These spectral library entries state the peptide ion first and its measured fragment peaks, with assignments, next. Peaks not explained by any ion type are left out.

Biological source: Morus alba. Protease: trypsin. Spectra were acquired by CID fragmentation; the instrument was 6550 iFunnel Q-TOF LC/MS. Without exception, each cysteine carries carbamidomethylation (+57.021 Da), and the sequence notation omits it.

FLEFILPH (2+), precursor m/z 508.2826
755.40 = 91 [y6]
626.36 = 15 [y5]
479.29 = 14 [y4]
390.20 = 14 [b3]
261.16 = 69 [b2]
253.13 = 66 [y2]
235.12 = 17 [y2-H2O]
233.16 = 100 [a2]
156.07 = 20 [y1]
120.08 = 74 [Imm-F]
86.10 = 37 [Imm-L/I]
70.06 = 16 [Imm-P]
Probability correct: 99%